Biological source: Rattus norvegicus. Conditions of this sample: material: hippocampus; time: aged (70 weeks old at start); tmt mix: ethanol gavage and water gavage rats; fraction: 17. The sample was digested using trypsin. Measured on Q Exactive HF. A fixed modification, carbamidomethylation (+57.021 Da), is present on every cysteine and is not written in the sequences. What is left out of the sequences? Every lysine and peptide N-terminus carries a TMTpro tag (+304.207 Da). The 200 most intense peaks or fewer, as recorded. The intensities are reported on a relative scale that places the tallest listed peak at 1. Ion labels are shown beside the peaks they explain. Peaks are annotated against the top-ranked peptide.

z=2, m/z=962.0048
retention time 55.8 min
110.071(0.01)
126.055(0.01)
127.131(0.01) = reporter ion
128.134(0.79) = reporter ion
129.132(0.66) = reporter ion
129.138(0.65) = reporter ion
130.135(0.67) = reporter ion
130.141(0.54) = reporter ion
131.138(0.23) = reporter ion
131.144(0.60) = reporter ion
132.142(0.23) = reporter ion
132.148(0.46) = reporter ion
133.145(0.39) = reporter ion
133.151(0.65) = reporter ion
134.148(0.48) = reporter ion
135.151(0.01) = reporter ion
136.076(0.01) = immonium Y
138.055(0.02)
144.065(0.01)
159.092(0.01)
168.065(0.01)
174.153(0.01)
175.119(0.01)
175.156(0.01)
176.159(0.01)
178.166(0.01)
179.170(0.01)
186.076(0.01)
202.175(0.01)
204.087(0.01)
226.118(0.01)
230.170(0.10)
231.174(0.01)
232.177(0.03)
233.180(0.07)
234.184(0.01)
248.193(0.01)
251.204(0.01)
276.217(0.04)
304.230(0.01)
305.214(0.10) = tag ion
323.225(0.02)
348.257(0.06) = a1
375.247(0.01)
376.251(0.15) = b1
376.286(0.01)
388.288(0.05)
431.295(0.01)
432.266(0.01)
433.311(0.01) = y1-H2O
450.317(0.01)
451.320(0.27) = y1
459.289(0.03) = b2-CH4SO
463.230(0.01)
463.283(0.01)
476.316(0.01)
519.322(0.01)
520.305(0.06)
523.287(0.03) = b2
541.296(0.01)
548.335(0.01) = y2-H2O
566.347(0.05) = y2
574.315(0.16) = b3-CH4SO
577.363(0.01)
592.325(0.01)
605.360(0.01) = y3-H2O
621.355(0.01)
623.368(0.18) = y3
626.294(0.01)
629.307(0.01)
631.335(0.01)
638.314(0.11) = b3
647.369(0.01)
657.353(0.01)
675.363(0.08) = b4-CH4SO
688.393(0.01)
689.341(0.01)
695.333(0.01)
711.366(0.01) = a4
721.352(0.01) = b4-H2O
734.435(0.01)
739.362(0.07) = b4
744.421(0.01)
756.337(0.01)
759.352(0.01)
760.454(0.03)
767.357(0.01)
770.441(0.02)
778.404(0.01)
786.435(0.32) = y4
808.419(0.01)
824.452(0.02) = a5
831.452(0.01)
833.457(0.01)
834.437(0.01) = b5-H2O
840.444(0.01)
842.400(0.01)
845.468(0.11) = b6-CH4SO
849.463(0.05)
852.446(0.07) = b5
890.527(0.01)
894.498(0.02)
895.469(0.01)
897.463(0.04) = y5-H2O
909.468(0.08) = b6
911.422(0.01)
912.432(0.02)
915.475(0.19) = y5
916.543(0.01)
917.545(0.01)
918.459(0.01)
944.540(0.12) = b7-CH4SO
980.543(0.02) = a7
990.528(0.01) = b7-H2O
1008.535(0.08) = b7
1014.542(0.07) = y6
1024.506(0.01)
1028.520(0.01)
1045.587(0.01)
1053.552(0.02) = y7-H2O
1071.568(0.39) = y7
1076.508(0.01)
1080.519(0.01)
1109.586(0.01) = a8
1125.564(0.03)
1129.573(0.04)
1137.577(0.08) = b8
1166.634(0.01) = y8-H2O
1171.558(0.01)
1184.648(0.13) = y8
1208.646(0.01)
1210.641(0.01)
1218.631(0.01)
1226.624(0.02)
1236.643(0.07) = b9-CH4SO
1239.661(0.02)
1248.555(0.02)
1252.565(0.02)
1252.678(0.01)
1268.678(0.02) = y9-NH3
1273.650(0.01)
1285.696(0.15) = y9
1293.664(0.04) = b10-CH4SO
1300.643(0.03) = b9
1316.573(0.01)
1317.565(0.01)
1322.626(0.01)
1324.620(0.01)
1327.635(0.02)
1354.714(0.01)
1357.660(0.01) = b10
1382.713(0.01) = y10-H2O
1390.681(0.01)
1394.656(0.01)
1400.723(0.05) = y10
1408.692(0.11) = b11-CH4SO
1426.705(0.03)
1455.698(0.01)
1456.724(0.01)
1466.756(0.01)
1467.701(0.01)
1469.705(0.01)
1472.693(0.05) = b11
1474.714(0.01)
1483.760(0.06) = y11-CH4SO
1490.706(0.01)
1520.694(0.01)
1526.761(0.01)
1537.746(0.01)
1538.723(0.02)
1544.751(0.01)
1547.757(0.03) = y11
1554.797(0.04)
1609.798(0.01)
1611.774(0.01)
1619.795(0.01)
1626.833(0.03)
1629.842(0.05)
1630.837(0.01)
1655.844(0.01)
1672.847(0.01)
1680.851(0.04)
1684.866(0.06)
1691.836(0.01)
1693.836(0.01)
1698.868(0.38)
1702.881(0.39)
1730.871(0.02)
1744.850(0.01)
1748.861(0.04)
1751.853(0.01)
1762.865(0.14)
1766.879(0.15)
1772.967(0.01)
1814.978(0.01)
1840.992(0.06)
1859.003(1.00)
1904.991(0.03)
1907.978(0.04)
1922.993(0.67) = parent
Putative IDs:
1) AM(+15.99)DTLGVEYGDK | confident
Modifications: oxidation on M2
Elemental formula: C71[13C]14H137N15[15N]4O28S
Explained intensity: 73%
Bond coverage: 11 of 11
Order not fixed by the main ion series: none